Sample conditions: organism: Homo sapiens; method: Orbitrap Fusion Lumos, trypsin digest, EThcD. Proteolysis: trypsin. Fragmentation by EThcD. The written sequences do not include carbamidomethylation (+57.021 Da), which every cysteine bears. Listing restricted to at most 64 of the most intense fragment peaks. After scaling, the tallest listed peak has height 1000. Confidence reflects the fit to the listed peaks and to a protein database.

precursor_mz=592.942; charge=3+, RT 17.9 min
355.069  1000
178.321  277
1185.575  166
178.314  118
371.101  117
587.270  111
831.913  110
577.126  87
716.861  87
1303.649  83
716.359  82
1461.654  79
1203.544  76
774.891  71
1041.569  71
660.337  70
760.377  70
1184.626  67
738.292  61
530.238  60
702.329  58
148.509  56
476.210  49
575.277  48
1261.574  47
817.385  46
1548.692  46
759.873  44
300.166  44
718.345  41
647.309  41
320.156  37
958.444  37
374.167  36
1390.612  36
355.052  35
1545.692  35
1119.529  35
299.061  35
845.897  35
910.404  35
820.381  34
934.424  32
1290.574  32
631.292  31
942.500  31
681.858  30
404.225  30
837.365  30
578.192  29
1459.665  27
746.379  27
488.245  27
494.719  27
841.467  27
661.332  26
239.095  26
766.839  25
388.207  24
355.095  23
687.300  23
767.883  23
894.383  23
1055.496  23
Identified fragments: 320.156 c4, 374.167 b5, 388.207 z4, 404.225 y4, 488.245 c6, 575.277 c7, 587.270 prec-NH3 3+, 631.292 z6, 647.309 y6, 702.329 z7, 718.345 y7, 820.381 c10, 934.424 c11, 958.444 z10, 1203.544 z13, 1261.574 c15, 1290.574 z14, 1390.612 c16, 1459.665 z16+H, 1461.654 c17, 1545.692 z17, 1548.692 c18
Putative peptide: SGASAPSTGSNAAANEASAR
Match probability: 99%
Calculated mass: 1775.8034 Da
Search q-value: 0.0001
Precursor neutral mass: 1775.804 Da
Stretches of unproven order: S1-A3, T8-S10, A19-R20